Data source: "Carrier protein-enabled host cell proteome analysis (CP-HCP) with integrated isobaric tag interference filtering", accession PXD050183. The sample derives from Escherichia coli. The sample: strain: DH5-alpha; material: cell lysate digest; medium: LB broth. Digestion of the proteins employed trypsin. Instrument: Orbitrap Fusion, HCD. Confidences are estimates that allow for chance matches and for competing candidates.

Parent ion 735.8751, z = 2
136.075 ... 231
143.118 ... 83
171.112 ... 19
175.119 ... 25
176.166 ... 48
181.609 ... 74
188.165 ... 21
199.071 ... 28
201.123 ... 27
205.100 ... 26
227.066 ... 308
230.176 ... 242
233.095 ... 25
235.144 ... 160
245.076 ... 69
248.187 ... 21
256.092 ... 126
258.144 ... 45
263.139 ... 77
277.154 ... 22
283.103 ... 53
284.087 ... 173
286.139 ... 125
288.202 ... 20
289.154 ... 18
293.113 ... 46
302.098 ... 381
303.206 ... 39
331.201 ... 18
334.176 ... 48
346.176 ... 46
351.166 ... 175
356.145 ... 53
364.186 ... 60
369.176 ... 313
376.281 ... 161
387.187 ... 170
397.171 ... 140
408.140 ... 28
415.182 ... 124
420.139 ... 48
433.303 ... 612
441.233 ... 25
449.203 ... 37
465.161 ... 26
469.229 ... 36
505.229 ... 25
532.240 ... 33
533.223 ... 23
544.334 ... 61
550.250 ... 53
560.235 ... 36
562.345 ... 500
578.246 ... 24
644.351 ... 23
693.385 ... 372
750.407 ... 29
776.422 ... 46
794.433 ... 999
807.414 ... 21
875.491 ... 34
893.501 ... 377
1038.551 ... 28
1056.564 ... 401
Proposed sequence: EDGIYVTMEGK(tmt), very strong, 99%
Monoisotopic mass: 1469.7275 Da
Precursor mass error: +5.5 ppm
Explained intensity: 78%
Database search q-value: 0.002
Source protein: Dihydrolipoyl dehydrogenase (lpdA, P0A9P2)
Location: 245-255
Observed mass: 1469.736 Da
Fragment matches: 376.28 (y1); 433.30 (y2); 562.35 (y3); 693.39 (y4); 794.43 (y5); 893.50 (y6); 1056.56 (y7); 245.08 (b2); 302.10 (b3); 415.18 (b4); 578.25 (b5); 544.33 (y3-H2O); 776.42 (y5-H2O); 875.49 (y6-H2O); 1038.55 (y7-H2O); 227.07 (b2-H2O); 284.09 (b3-H2O); 397.17 (b4-H2O); 560.24 (b5-H2O); 387.19 (a4); 550.25 (a5); 143.12 (int(GI-CO)); 171.11 (int(GI)); 201.12 (int(VT)); 205.10 (int(TM-CO)); 233.10 (int(TM)); 235.14 (int(YV-CO)); 263.14 (int(YV)); 277.15 (int(IY)); 286.14 (int(DGI)); 334.18 (int(GIY)); 346.18 (int(YVT-H2O)); 364.19 (int(YVT)); 449.20 (int(DGIY)); 136.08 (immonium Y)